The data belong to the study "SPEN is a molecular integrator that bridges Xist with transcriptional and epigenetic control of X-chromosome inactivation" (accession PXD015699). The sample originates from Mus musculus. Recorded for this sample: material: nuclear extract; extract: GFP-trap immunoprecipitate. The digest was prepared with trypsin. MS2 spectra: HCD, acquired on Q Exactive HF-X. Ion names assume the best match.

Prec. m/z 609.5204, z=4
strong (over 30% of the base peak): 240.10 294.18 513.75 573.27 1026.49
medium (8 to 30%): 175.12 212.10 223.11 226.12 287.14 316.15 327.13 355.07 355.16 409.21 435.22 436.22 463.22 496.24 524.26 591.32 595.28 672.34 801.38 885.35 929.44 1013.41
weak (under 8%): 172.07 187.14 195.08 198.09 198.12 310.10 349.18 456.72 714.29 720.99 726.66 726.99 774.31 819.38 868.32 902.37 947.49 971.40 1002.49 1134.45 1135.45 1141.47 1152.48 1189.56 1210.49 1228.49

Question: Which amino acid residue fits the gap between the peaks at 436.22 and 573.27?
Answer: The difference is 137.05, which corresponds to histidine (H), residue mass 137.06.

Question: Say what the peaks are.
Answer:
y1 +R: 175.12
y3 +SS: 349.18
y4 +S: 436.22
y5 +H: 573.27
y5^2: 287.14
y6 +V: 672.34
y7 +E: 801.38
y8 +Q: 929.44
y9 +P: 1026.49
y9^2: 513.75
y10 +Y: 1189.56
y10^2: 595.28
y19^3: 726.66
y8-NH3^2: 456.72
b2-H2O: 240.10
b3-H2O: 327.13
b6-H2O: 714.29
b8-H2O: 885.35
b9-H2O: 1013.41
b10-H2O: 1141.47
b11-H2O: 1228.49
int. GN: 172.07
int. PQ-CO: 198.12
int. PQ: 226.12
int. PQE: 355.16
y19^3 isotope: 726.99

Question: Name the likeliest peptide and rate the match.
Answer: EQSSYHGNQQSYPQEVHSSSR (firm, 99%)

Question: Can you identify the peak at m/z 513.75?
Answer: The peak at m/z 513.75 is y9^2: the last 9 residues (PQEVHSSSR), charge 2+.